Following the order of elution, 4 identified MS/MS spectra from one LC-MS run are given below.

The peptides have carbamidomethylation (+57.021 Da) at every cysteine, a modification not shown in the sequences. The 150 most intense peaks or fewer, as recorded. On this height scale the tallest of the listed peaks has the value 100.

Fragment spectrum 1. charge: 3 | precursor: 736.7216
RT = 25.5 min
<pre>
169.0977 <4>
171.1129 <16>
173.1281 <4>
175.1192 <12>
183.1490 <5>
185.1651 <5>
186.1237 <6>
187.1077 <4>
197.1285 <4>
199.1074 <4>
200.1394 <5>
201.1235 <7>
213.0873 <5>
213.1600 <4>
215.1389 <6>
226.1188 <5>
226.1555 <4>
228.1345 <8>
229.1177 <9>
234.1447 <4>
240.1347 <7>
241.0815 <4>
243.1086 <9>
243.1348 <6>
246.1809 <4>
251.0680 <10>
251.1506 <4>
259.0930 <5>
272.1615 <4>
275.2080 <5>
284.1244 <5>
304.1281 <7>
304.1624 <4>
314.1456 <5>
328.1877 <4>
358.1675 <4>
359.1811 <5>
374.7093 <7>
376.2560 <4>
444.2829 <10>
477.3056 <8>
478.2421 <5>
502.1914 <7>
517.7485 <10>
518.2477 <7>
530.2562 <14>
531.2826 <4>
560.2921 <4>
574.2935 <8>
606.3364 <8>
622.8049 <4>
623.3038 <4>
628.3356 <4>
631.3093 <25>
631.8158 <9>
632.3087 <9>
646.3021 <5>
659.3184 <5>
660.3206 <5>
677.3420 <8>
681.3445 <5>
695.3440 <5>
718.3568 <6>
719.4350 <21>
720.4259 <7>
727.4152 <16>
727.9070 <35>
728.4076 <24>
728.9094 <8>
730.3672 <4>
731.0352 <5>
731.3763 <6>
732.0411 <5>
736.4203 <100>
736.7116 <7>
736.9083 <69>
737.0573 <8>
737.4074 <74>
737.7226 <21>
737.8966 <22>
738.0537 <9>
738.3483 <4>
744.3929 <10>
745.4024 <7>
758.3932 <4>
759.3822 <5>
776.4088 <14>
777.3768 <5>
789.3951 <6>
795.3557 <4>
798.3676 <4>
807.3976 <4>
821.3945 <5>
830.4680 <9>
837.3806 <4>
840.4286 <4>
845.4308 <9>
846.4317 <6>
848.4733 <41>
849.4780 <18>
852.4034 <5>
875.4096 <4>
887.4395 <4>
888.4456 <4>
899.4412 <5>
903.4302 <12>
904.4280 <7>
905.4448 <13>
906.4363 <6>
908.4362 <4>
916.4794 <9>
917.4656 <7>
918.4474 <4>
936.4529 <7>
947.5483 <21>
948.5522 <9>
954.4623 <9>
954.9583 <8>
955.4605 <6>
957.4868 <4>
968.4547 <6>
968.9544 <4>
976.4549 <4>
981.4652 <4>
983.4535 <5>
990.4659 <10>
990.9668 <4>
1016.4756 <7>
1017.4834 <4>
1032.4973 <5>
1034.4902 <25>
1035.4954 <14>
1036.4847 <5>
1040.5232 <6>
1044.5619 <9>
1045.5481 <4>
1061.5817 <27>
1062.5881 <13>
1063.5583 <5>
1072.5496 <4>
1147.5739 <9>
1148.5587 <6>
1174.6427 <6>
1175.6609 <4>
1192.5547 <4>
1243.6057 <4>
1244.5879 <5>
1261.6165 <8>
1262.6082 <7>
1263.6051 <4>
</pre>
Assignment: [Gln->pyro-Glu]-QKHTQAVEELNVELETTKK
Match probability: 99%
Next best: none found
Elemental formula: C95H158N26O34
Ions assigned:
275.21 y(2)
376.26 y(3)
477.31 y(4)
606.34 y(5)
719.44 y(6)
848.47 y(7)
947.55 y(8)
1061.58 y(9)
916.48 y(16)++
240.13 b(2)
478.24 b(4)
677.34 b(6)
776.41 b(7)
905.44 b(8)
1034.49 b(9)
517.75 b(9)++
1147.57 b(10)
574.29 b(10)++
1261.62 b(11)
631.31 b(11)++
830.47 y(7)-H2O
1044.56 y(9)-NH3
359.18 b(3)-H2O
659.32 b(6)-H2O
660.32 b(6)-NH3
758.39 b(7)-H2O
759.38 b(7)-NH3
887.44 b(8)-H2O
1016.48 b(9)-H2O
1243.61 b(11)-H2O
1244.59 b(11)-NH3
622.80 b(11)-NH3++
908.44 b(16)-NH3++
731.04 precursor-NH3+++
171.11 internal AV
200.14 internal LN-CO
201.12 internal VE-CO
215.14 internal EL-CO
228.13 internal LN
229.12 internal VE
241.08 internal EE-H2O
243.13 internal EL
259.09 internal EE
518.25 b(9)++ isotope
623.30 b(11)-NH3++ isotope
631.82 b(11)++ isotope
731.38 precursor-NH3+++ isotope
849.48 y(7) isotope
888.45 b(8)-H2O isotope
948.55 y(8) isotope
1017.48 b(9)-H2O isotope
1035.50 b(9) isotope
1062.59 y(9) isotope

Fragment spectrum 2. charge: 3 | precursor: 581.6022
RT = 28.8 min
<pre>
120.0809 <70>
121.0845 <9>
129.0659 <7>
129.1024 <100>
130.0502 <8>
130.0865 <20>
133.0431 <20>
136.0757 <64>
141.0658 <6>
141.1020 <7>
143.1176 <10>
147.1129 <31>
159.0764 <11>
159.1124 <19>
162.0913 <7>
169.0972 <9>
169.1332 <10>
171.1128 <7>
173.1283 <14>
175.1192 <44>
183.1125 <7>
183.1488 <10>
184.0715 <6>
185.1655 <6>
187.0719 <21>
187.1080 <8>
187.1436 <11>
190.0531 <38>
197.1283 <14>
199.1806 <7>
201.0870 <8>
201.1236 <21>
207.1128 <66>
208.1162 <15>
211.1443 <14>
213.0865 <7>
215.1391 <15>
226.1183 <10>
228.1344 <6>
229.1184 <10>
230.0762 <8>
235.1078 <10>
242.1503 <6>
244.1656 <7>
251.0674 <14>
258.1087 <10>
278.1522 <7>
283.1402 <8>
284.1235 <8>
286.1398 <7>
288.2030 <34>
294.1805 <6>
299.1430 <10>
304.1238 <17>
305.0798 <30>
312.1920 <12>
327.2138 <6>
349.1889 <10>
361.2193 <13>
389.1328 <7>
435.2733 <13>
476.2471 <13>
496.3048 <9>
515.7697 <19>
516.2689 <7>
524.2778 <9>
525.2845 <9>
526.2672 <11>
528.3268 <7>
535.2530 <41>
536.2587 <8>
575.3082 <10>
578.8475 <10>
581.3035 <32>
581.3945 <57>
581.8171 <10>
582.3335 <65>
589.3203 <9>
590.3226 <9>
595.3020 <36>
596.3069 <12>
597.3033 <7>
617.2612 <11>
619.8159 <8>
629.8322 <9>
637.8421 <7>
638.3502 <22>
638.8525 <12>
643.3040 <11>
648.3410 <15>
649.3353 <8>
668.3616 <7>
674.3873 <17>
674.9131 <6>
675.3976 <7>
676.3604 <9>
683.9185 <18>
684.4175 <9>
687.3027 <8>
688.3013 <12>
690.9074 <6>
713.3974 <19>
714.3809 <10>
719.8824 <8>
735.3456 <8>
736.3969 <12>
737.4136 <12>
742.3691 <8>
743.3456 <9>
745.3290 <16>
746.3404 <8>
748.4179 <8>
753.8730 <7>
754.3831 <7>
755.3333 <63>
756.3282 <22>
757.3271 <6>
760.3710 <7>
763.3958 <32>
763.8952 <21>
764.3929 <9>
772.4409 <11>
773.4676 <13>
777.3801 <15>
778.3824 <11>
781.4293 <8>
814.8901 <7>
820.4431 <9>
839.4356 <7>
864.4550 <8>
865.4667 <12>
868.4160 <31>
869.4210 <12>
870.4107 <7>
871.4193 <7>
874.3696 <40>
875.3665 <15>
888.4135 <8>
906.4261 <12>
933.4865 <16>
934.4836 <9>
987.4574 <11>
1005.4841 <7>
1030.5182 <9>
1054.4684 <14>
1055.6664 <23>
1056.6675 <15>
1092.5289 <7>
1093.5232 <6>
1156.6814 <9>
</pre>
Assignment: NNDGHISVEELGEAMK
Match probability: 90%
Next best: none found
Elemental formula: C71H115N21O28S
Ions assigned:
147.11 y(1)
278.15 y(2)
349.19 y(3)
535.25 y(5)
648.34 y(6)
777.38 y(7)
906.43 y(8)
1005.48 y(9)
1092.53 y(10)
814.89 y(15)++
129.10 y(1)-H2O
130.09 y(1)-NH3
888.41 y(8)-H2O
536.26 y(5) isotope
778.38 y(7) isotope
1093.52 y(10) isotope

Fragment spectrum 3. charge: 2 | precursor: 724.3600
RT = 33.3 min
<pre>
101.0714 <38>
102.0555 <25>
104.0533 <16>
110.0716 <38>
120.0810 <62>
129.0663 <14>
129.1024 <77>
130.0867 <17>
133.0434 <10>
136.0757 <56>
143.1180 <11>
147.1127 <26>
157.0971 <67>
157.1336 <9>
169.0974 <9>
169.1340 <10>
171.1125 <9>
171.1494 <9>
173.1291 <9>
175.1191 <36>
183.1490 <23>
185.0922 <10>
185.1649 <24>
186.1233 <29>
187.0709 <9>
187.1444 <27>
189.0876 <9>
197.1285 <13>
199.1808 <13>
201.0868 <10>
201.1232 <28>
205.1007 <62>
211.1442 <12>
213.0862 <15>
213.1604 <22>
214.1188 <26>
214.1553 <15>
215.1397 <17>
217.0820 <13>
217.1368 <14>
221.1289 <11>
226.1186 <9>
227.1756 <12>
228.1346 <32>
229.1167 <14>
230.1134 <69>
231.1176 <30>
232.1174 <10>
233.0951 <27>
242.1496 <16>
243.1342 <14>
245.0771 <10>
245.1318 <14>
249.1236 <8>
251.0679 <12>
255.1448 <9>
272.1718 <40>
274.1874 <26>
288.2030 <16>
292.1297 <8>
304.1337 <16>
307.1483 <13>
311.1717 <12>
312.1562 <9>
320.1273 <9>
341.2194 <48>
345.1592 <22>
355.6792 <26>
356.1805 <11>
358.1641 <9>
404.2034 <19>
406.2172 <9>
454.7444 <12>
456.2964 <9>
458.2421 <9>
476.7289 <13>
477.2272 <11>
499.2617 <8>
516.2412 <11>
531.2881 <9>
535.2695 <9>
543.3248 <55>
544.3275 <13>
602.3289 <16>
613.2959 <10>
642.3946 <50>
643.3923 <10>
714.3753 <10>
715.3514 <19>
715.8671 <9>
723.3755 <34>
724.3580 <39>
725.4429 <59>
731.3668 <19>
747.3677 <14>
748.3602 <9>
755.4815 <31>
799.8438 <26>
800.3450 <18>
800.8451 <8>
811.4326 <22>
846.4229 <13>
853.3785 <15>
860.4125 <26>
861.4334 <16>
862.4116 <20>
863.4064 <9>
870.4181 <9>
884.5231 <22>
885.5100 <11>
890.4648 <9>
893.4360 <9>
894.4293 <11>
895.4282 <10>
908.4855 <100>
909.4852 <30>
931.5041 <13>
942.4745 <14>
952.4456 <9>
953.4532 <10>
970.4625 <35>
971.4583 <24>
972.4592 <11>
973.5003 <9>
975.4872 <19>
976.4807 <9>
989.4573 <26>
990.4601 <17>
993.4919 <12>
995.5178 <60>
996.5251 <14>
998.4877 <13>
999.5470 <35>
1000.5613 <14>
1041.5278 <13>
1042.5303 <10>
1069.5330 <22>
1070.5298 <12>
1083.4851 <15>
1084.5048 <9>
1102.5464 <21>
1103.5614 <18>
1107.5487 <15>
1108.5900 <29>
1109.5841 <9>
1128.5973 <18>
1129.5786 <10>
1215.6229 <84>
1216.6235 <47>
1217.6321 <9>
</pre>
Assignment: TMSEDELVSAIPR
Match probability: 99%
Next best: none found
Elemental formula: C60H102N16O23S
Ions assigned:
175.12 y(1)
272.17 y(2)
456.30 y(4)
543.32 y(5)
642.39 y(6)
755.48 y(7)
884.52 y(8)
999.55 y(9)
1128.60 y(10)
1215.62 y(11)
233.10 b(2)
320.13 b(3)
255.14 y(2)-NH3
205.10 a(2)
292.13 a(3)
715.35 precursor-H2O++
724.36 precursor++
358.16 internal DEL
102.06 E immonium
104.05 M immonium
544.33 y(5) isotope
643.39 y(6) isotope
1216.62 y(11) isotope
1217.63 y(11) 2nd isotope
Another precursor seems to contribute: GVAINFVTNEDIR/2 at m/z 724.38, with b(2) 157.10, b(3) 228.13, y(2) 288.20, b(4) 341.22, b(6) 602.33, y(6) 747.37, y(9) 1107.55

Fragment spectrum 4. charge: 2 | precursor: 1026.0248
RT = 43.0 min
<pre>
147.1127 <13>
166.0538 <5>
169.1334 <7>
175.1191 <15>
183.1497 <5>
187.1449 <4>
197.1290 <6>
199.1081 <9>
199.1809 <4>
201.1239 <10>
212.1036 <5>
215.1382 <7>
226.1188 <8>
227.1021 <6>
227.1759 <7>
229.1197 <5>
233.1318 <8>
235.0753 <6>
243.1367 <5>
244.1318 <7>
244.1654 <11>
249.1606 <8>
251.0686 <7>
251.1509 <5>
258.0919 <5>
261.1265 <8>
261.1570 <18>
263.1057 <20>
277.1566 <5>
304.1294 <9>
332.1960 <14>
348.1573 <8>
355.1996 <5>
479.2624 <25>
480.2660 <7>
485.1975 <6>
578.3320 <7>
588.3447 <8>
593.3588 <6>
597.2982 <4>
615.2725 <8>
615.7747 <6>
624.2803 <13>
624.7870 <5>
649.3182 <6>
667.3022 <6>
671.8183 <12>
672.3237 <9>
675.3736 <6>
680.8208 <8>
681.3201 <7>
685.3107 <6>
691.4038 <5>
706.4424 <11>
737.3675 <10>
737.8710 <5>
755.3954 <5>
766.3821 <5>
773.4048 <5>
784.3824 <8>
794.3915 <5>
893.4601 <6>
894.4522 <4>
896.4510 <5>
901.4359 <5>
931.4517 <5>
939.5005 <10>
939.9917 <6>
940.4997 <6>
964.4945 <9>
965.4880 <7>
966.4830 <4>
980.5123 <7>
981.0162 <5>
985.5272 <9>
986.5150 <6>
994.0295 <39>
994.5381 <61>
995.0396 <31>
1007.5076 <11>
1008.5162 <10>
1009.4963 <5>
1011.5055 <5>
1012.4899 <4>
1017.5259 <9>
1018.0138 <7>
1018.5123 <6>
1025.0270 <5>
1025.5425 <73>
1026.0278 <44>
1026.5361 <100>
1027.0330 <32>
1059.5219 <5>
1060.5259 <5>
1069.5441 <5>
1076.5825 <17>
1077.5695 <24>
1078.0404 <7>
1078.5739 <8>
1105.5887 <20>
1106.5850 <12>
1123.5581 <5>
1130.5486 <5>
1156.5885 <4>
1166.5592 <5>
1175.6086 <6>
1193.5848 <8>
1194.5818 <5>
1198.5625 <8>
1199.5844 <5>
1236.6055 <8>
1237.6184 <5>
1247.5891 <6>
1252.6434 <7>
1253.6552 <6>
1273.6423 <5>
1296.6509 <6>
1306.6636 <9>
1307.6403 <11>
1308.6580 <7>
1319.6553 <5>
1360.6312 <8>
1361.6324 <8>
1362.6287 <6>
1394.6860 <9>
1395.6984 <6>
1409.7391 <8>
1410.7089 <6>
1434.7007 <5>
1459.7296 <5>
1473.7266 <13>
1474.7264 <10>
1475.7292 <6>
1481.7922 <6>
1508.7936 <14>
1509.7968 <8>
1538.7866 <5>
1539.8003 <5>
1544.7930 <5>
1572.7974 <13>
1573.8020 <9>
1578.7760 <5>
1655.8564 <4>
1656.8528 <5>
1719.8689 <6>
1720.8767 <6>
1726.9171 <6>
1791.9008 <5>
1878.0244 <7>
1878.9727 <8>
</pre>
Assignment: M[Oxidation]LGEDELRDATLLVFANK
Match probability: 90%
Next best: none found
Elemental formula: C89H147N23O30S; From protein: ADP-ribosylation factor (PMEA_00012731, A0AAU9WUK6)
Ions assigned:
147.11 y(1)
261.16 y(2)
332.20 y(3)
479.26 y(4)
578.33 y(5)
691.40 y(6)
261.13 b(2)
624.28 b(11)++
1360.63 b(12)
680.82 b(12)++
1473.73 b(13)
737.37 b(13)++
1572.80 b(14)
1719.87 b(15)
244.13 y(2)-NH3
197.13 b(2)-CH4SO
896.45 b(8)-CH4SO
615.27 b(11)-H2O++
1296.65 b(12)-CH4SO
671.82 b(12)-H2O++
1508.79 b(14)-CH4SO
1655.86 b(15)-CH4SO
233.13 a(2)
1544.79 a(14)
994.03 precursor-CH4SO++
1017.53 precursor-NH3++
1026.03 precursor++
480.27 y(4) isotope
615.77 b(11)-H2O++ isotope
624.79 b(11)++ isotope
672.32 b(12)-H2O++ isotope
681.32 b(12)++ isotope
737.87 b(13)++ isotope
994.54 precursor-CH4SO++ isotope
995.04 precursor-CH4SO++ 2nd isotope
1026.54 precursor++ isotope
1027.03 precursor++ 2nd isotope
1361.63 b(12) isotope
1362.63 b(12) 2nd isotope
1474.73 b(13) isotope
1475.73 b(13) 2nd isotope
1509.80 b(14)-CH4SO isotope
1573.80 b(14) isotope
1656.85 b(15)-CH4SO isotope
1720.88 b(15) isotope

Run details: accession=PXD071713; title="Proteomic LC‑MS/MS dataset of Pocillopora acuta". Sample origin: Pocillopora acuta. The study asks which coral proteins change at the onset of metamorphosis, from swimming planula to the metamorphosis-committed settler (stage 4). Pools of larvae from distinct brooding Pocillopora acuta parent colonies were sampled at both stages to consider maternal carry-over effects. Digestion protease: trypsin. Measured on Q Exactive HF (HCD).